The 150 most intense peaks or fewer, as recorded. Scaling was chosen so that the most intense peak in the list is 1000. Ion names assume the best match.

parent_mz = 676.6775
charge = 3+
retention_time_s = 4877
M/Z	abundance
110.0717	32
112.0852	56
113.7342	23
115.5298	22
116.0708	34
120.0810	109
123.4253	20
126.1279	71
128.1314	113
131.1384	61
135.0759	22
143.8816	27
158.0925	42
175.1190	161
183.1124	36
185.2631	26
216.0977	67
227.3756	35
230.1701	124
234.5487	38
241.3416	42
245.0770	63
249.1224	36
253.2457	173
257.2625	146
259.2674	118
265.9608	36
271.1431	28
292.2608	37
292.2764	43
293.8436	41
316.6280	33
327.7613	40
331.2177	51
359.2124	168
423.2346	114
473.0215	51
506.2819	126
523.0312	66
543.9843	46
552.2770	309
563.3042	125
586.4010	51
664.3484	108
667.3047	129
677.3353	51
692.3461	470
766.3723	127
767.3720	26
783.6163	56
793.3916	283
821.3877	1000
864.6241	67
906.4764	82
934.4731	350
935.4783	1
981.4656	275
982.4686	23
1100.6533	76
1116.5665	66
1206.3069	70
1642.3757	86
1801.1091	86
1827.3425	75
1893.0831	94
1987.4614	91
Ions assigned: imm. F 120.08 | reporter ion 126.13 | reporter ion 128.13 | reporter ion 131.14 | y1-NH3 158.09 | y1 175.12 | int(SQ) 216.10 | tag ion 230.17 | int(DE) 245.08 | int(FT) 249.12 | a1 331.22 | b1 359.21 | y3 423.23 | b2 506.28 | y4 552.28 | b3 563.30 | a4 664.35 | y5 667.30 | b4 692.35 | y6 766.37 | y6 13C 767.37 | a5 793.39 | b5 821.39 | a6 906.48 | b6 934.47 | b6 13C 935.48 | y8 981.47 | y8 13C 982.47
Peptide call: [+229.1629]-EFGEELLSQVDEFTR (confidence 99%)
Mass error: +2.8 ppm | Bonds covered: 12 of 14 | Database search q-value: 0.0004 | Protein: glutathione transferase (KIW84_061882, A0A9D4W5S9) | Residues: 117-131 | Observed mass: 2027.011 Da | Stretches of unproven order: S8-Q9, F13-T14

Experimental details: Sampled organism(s): Lathyrus oleraceus subsp. oleraceus. The sample: material: seed protein isolate. Enzymatic digestion was performed using trypsin. The instrument was Q Exactive.